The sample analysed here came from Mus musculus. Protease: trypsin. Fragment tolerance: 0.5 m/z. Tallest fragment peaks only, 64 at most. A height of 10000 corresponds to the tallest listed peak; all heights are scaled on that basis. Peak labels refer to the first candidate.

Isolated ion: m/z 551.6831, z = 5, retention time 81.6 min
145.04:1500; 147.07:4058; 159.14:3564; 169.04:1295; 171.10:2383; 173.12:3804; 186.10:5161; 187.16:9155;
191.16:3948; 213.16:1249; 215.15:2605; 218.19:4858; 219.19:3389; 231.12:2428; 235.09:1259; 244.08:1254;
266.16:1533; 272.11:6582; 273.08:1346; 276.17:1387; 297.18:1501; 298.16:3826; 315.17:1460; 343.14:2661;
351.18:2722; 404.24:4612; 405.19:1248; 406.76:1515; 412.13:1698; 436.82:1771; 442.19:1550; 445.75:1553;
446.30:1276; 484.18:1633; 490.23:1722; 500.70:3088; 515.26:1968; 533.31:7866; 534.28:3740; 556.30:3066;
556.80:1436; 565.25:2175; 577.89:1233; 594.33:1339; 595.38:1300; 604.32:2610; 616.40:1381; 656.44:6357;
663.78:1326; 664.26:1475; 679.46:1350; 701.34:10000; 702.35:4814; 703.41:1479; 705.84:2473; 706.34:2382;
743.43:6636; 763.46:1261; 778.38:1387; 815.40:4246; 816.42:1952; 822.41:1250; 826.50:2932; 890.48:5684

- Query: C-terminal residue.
  Lysine, symbol K.

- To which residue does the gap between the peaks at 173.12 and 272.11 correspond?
  The separation is 98.99, consistent with valine (V) at residue mass 99.07.

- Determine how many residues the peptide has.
  Its length is 25 residues.

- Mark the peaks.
  145.04 (a2+); 147.07 (y1+); 159.14 (imm W); 173.12 (b2+); 218.19 (y2+); 244.08 (a3+); 272.11 (b3+); 315.17 (a4+); 343.14 (b4+); 351.18 (y6++); 404.24 (y3+); 405.19 (y3+ isotope); 490.23 (b5+); 515.26 (y4-H2O+); 533.31 (y4+); 534.28 (y4+ isotope); 565.25 (y10++); 604.32 (y5+); 701.34 (y6+); 702.35 (y6+ isotope); 705.84 (b13++); 815.40 (y7+); 816.42 (y7+ isotope); 826.50 (a8+)

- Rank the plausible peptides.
  GDVAFVKHQTVLDNTEGKNPAEWAK - high

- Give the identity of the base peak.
  You are looking at y6+ at m/z 701.34, which corresponds to the last 6 residues (PAEWAK), charge 1+.

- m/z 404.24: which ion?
  m/z 404.24 is due to y3+, that is, the last 3 residues (WAK), charge 1+.

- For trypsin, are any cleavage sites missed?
  Missed cleavage count: 2; located after K7 and K18.